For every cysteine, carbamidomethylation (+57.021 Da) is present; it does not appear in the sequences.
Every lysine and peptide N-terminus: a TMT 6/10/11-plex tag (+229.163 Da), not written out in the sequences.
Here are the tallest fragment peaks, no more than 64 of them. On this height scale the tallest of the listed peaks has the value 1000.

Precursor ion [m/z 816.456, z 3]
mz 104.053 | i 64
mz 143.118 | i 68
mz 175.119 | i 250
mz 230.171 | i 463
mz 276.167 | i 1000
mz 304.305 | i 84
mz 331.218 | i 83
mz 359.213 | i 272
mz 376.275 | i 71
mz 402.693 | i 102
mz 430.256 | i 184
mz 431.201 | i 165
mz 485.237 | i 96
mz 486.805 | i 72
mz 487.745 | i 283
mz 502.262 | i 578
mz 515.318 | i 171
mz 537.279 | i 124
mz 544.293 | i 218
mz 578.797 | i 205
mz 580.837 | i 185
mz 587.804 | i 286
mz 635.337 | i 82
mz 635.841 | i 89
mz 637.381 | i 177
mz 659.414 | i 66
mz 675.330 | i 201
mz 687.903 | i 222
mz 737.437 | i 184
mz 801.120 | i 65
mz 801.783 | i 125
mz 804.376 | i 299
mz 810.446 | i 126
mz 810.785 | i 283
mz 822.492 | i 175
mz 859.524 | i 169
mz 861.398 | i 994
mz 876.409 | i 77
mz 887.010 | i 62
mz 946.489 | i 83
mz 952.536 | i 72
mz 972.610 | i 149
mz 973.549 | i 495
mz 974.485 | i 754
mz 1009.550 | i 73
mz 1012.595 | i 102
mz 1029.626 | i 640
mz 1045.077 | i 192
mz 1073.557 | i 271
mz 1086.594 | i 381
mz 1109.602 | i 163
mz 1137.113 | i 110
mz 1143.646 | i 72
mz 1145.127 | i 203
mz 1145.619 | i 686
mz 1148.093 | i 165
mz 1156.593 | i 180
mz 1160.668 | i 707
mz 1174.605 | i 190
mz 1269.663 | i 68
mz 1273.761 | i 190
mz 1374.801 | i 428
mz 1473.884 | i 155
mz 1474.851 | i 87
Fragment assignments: imm M at 104.053, y1 at 175.119, cleaved tag at 230.171, y2 at 276.167, a1 at 331.218, b1 at 359.213, b2 at 430.256, y4-17 at 485.237, y6^2+ at 486.805, y4 at 502.262, y7^2+ at 515.318, b3 at 544.293, y8^2+ at 580.837, y9^2+ at 637.381, MGLK internal at 659.414, b4 at 675.330, y10^2+ at 687.903, y11^2+ at 737.437, b5 at 804.376, parent-18^3+ at 810.446, parent-17^3+ at 810.785, y13^2+ at 822.492, y5 at 859.524, b6 at 861.398, y14^2+ at 887.010, a7 at 946.489, y15^2+ at 952.536, y6 at 972.610, b14^2+ at 973.549, b7 at 974.485, y16^2+ at 1009.550, y7-17 at 1012.595, y7 at 1029.626, y17^2+ at 1045.077, b8 at 1073.557, b16^2+ at 1086.594, b17^2+ at 1137.113, y8-17 at 1143.646, b9-18 at 1156.593, y8 at 1160.668, b9 at 1174.605, b10-18 at 1269.663, y9 at 1273.761, y10 at 1374.801, y11 at 1473.884
Possible peptides: {"EANMEGIVTIMGLKPETR": 0.99}
Monoisotopic mass: 2446.3329 Da; Explained intensity: 79%; Bonds covered: 16 of 17; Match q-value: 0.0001; Protein: Neural cell adhesion molecule 1 (Ncam1, P13596); Position in protein: 565-582; Neutral mass: 2446.346 Da; Stretches of unproven order: P15-E16

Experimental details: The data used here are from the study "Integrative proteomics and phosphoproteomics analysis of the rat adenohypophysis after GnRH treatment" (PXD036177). Sample origin: Rattus norvegicus. Experimental condition: material: adenohypophysis; multiplexed conditions: negative control and GnRH (gonadorelin) treated. Digestion enzyme: trypsin. The spectra come from Q Exactive HF, and fragmentation was by HCD.